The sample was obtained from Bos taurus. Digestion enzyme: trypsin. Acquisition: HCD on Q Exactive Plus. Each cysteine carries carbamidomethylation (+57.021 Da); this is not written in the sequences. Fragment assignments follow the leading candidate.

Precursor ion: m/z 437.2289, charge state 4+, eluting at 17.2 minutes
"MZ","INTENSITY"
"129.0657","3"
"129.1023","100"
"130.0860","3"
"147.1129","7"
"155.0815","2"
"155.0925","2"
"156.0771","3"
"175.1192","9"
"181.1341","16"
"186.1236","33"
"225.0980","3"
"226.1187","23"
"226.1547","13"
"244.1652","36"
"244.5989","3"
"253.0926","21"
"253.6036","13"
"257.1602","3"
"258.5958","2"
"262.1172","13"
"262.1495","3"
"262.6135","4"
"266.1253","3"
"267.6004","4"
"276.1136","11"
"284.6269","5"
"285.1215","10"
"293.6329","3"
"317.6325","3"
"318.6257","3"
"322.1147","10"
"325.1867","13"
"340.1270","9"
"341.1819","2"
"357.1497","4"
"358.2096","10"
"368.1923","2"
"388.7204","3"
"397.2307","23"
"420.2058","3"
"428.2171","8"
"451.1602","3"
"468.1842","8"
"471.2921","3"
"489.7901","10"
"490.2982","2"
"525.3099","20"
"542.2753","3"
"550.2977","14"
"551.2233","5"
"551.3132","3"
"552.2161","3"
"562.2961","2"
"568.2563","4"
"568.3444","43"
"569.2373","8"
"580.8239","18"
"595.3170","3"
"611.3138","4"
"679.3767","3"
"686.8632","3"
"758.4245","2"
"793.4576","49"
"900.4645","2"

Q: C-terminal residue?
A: Lysine (K).

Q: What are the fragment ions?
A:
* 147.1129 = y1 +K
* 244.1652 = y2 +P
* 358.2096 = y3 +N
* 471.2921 = y4 +L
* 568.3444 = y5 +P
* 793.4576 = y7 +PQ
* 397.2307 = y7(2+)
* 489.7901 = y9(2+) +GK
* 525.3099 = y10(2+) +A
* 340.1270 = b3 +SDH
* 468.1842 = b4 +Q
* 569.2373 = b5 +T
* 285.1215 = b5(2+)
* 129.1023 = y1-H2O
* 130.0860 = y1-NH3
* 226.1547 = y2-H2O
* 341.1819 = y3-NH3
* 551.3132 = y5-NH3
* 679.3767 = y6-NH3
* 388.7204 = y7-NH3(2+)
* 580.8239 = y11-NH3(2+)
* 322.1147 = b3-H2O
* 451.1602 = b4-NH3
* 551.2233 = b5-H2O
* 276.1136 = b5-H2O(2+)
* 129.0657 = int(AG)
* 186.1236 = int(GK)
* 225.0980 = int(DH-CO)
* 226.1187 = int(PQ)
* 253.0926 = int(DH)
* 257.1602 = int(AGK)
* 266.1253 = int(HQ)
* 325.1867 = int(PLN)
* 550.2977 = int(PQPLN)

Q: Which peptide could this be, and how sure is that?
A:
1. SDHQTQAGKPQPLNPK [99%]

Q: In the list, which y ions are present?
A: y1, y2, y3, y4, y5, y7, y9 and y10.